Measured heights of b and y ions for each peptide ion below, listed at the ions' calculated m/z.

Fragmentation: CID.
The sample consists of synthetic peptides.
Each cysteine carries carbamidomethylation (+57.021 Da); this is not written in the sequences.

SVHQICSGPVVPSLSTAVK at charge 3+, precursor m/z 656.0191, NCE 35
mz: 1164.5830 ab: 150 annotation: b11
mz: 1097.6565 ab: 20 annotation: y11
mz: 1065.5146 ab: 60 annotation: b10
mz: 1000.6037 ab: 20 annotation: y10
mz: 910.4722 ab: 50 annotation: b18++
mz: 901.5353 ab: 100 annotation: y9
mz: 869.3934 ab: 70 annotation: b8
mz: 860.9380 ab: 10 annotation: b17++
mz: 812.3719 ab: 20 annotation: b7
mz: 802.4669 ab: 1000 annotation: y8
mz: 774.8956 ab: 20 annotation: b15++
mz: 731.3796 ab: 30 annotation: b14++
mz: 725.3399 ab: 30 annotation: b6
mz: 705.4141 ab: 40 annotation: y7
mz: 701.3740 ab: 20 annotation: y14++
mz: 631.3215 ab: 40 annotation: b12++
mz: 621.3586 ab: 20 annotation: y13++
mz: 618.3821 ab: 40 annotation: y6
mz: 582.7952 ab: 670 annotation: b11++
mz: 577.8426 ab: 20 annotation: y12++
mz: 565.3093 ab: 50 annotation: b5
mz: 549.3319 ab: 130 annotation: y11++
mz: 533.2609 ab: 180 annotation: b10++
mz: 505.2980 ab: 30 annotation: y5
mz: 483.7267 ab: 30 annotation: b9++
mz: 452.2252 ab: 10 annotation: b4
mz: 451.2713 ab: 80 annotation: y9++
mz: 435.2003 ab: 20 annotation: b8++
mz: 418.2660 ab: 10 annotation: y4
mz: 401.7371 ab: 350 annotation: y8++

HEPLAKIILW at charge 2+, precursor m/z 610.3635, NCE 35
mz: 1082.6609 ab: 47 annotation: y9
mz: 1015.6299 ab: 163 annotation: b9
mz: 953.6182 ab: 1000 annotation: y8
mz: 902.5458 ab: 151 annotation: b8
mz: 789.4617 ab: 70 annotation: b7
mz: 676.3777 ab: 70 annotation: b6
mz: 672.4443 ab: 35 annotation: y5
mz: 548.2827 ab: 105 annotation: b5
mz: 544.3494 ab: 186 annotation: y4
mz: 541.8340 ab: 58 annotation: y9++
mz: 508.3186 ab: 349 annotation: b9++
mz: 477.2456 ab: 70 annotation: b4
mz: 451.7766 ab: 267 annotation: b8++
mz: 431.2653 ab: 47 annotation: y3
mz: 395.2345 ab: 35 annotation: b7++
mz: 318.1812 ab: 174 annotation: y2
mz: 267.1088 ab: 453 annotation: b2
mz: 205.0972 ab: 163 annotation: y1

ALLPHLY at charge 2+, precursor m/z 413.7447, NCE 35
mz: 645.4083 ab: 30 annotation: b6
mz: 642.3610 ab: 1000 annotation: y5
mz: 529.2769 ab: 850 annotation: y4
mz: 432.2242 ab: 30 annotation: y3
mz: 395.2653 ab: 40 annotation: b4
mz: 378.2262 ab: 30 annotation: y6++
mz: 321.6841 ab: 210 annotation: y5++
mz: 298.2125 ab: 340 annotation: b3
mz: 185.1284 ab: 450 annotation: b2
mz: 182.0812 ab: 10 annotation: y1